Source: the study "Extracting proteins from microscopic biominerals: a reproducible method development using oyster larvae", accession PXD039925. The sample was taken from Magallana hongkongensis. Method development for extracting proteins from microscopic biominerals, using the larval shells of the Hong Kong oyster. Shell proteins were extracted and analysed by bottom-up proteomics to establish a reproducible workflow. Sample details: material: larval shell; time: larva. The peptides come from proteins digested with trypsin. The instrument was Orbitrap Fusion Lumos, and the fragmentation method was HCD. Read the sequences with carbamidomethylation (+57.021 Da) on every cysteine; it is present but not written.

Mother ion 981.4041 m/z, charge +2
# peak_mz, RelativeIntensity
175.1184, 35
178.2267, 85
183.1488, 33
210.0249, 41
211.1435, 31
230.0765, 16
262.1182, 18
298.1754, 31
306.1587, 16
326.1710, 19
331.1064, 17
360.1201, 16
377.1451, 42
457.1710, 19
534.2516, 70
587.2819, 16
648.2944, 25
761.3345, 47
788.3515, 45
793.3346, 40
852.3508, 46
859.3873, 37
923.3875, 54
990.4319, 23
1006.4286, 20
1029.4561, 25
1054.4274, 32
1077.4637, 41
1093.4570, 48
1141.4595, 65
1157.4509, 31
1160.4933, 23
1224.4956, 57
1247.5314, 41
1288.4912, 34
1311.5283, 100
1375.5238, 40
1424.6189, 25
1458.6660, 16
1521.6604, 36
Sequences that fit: {"FNDPLSM[Oxidation]SMAGM[Oxidation]NPMMR": 0.98}
Theoretical neutral mass: 1960.7974 Da | Error: -1.9 ppm | Explained intensity: 71% | Observed mass: 1960.794 Da | Order taken from the database: F1-N2, P4-L5, G11-M12, P14-M15
Fragment matches: 1311.53 is y12-CH4SO; 534.25 is y4; 1141.46 is y10; 1224.50 is y11-CH4SO; 923.39 is y8; 761.33 is y14-CH4SO++; 852.35 is y7; 788.35 is y7-CH4SO; 377.15 is b3; 1077.46 is y10-CH4SO; 1375.52 is y12; 793.33 is y14++; 859.39 is y8-CH4SO; 1521.66 is y14-CH4SO; 175.12 is y1; 1288.49 is y11; 1054.43 is y9; 298.18 is internal-PLS; 648.29 is y5; 1424.62 is y13-CH4SO; 990.43 is y9-CH4SO; 457.17 is b4-NH3; 326.17 is internal-DPL; 262.12 is b2; 587.28 is b5; 306.16 is y2; 360.12 is b3-NH3